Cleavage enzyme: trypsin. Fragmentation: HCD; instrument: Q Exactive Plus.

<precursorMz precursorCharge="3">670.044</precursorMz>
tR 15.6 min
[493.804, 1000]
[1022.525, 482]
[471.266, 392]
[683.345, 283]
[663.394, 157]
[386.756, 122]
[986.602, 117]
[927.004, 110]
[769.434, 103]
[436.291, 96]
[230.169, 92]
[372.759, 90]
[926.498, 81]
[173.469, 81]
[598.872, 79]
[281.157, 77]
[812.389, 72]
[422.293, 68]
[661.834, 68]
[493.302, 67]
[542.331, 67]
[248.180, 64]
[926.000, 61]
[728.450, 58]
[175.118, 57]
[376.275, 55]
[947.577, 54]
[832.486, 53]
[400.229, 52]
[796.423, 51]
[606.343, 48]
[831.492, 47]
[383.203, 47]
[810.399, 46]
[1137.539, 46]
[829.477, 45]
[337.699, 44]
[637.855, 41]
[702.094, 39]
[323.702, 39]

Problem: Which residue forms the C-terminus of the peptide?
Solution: R, that is, arginine.

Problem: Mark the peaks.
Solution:
| m/z | ion |
|---|---|
| 175.118 | y1 |
| 230.169 | cleaved tag |
| 383.203 | y4-17 |
| 386.756 | b3^2 |
| 400.229 | y4 |
| 436.291 | b4^2 |
| 471.266 | y5 |
| 493.804 | b5^2 |
| 542.331 | b6^2 |
| 598.872 | b7^2 |
| 663.394 | b8^2 |
| 683.345 | y7 |
| 769.434 | b10^2 |
| 812.389 | y8 |
| 986.602 | b5 |
| 1022.525 | y10 |

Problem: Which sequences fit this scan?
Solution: (tmt)-K(tmt)NAVDPLEPDAPGAR (99%)

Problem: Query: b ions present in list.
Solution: b3, b4, b5, b6, b7, b8 and b10.

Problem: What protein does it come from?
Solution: Monopolin complex subunit Csm1/Pcs1 C-terminal domain-containing protein (CTHT_0034220, G0S653, Chaetomium thermophilum), residues 109 to 123.